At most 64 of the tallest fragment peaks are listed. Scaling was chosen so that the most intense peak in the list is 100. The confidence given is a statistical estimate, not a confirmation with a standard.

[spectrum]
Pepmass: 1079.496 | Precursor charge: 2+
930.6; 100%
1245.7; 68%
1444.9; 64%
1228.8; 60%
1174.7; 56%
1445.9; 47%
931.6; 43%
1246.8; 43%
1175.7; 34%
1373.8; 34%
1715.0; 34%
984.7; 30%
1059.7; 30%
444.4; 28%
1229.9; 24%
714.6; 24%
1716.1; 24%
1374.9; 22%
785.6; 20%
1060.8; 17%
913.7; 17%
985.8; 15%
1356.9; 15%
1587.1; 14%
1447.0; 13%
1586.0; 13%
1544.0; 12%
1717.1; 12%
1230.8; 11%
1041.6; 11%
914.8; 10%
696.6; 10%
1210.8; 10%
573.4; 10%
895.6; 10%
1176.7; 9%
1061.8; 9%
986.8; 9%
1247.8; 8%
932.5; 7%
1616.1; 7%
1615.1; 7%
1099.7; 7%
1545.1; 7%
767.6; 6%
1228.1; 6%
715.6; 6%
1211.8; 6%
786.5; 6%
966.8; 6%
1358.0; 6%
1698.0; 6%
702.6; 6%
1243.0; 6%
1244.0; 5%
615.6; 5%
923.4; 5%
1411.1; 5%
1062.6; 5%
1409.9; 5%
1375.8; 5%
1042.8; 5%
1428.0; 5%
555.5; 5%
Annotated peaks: 444.4 is y4, 573.4 is y5 +E, 702.6 is y6 +E, 930.6 is y8 +PM, 1059.7 is y9 +E, 1174.7 is y10 +D, 1245.7 is y11 +A, 1373.8 is y12 +Q, 1444.9 is y13 +A, 1544.0 is y14 +V, 1615.1 is y15 +A, 615.6 is b6, 714.6 is b7 +V, 785.6 is b8 +A, 913.7 is b9 +Q, 984.7 is b10 +A, 1099.7 is b11 +D, 1228.8 is b12 +E, 1586.0 is b15 +PME, 1715.0 is b16 +E, 555.5 is y5-18, 1041.6 is y9-18, 696.6 is b7-18, 767.6 is b8-18, 895.6 is b9-18, 966.8 is b10-18, 1210.8 is b12-18, 1698.0 is b16-17, 715.6 is b7 isotope, 786.5 is b8 isotope, 914.8 is b9 isotope, 931.6 is y8 isotope, 985.8 is b10 isotope, 1042.8 is y9-18 isotope, 1060.8 is y9 isotope, 1175.7 is y10 isotope, 1229.9 is b12 isotope, 1246.8 is y11 isotope, 1374.9 is y12 isotope, 1445.9 is y13 isotope, 1545.1 is y14 isotope, 1587.1 is b15 isotope, 1616.1 is y15 isotope, 1716.1 is b16 isotope
Peptide: ALETEAVAQADEPMEEPAEK, 99%
Modified residues: none
Elemental formula: C90H144N22O37S
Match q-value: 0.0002
Taxon: Selaginella moellendorffii
Precursor neutral mass: 2156.977 Da
Order taken from the database: A1-E5, P13-M14, P17-K20

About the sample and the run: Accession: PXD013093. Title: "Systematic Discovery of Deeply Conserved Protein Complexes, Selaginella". Source species: Selaginella moellendorffii. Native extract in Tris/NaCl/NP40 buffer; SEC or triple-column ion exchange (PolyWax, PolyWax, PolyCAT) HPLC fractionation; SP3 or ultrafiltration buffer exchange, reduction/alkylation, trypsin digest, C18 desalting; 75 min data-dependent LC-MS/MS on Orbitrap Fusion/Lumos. Digestion: trypsin. The mass spectrometer was Orbitrap Fusion Lumos. MS2 resolution: low (0.5 m/z tolerance).